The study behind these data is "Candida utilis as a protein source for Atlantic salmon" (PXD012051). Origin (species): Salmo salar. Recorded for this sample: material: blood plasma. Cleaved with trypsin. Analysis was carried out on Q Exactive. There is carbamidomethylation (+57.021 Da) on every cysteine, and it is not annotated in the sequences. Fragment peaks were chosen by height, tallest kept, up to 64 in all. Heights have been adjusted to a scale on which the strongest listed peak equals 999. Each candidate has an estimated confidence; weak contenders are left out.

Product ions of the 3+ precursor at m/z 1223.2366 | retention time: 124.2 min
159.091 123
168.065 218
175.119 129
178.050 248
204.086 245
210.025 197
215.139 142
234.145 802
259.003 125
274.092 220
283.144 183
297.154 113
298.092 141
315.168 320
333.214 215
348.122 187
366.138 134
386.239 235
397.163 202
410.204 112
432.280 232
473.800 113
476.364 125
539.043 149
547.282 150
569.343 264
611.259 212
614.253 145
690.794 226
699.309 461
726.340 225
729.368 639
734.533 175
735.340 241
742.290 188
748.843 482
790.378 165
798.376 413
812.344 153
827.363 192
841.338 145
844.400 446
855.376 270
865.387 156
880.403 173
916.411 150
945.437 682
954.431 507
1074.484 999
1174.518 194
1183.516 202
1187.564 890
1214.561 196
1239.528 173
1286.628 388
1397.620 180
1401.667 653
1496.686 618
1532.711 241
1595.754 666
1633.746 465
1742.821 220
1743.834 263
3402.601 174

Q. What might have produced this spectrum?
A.
1. LSNVNQMEHGETGVVFYLTM(ox)DVLETDCHVVSK - 0.99

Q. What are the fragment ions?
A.
| m/z | ion |
|---|---|
| 215.139 | int. LT |
| 234.145 | y2 |
| 297.154 | b3-H2O |
| 315.168 | b3 |
| 333.214 | y3 |
| 397.163 | int. CHV |
| 432.280 | y4 |
| 569.343 | y5 |
| 611.259 | b11-H2O++ |
| 690.794 | b13-NH3++ |
| 699.309 | b13++ |
| 729.368 | y6 |
| 748.843 | b14++ |
| 798.376 | b15++ |
| 827.363 | y7-NH3 |
| 844.400 | y7 |
| 916.411 | b8 |
| 945.437 | y8 |
| 954.431 | y16-H2O++ |
| 1074.484 | y9 |
| 1187.564 | y10 |
| 1239.528 | b11 |
| 1286.628 | y11 |
| 1397.620 | b13 |
| 1401.667 | y12 |
| 1496.686 | b14 |
| 1595.754 | b15 |
| 1742.821 | b16 |
| 1743.834 | b16 M+1 |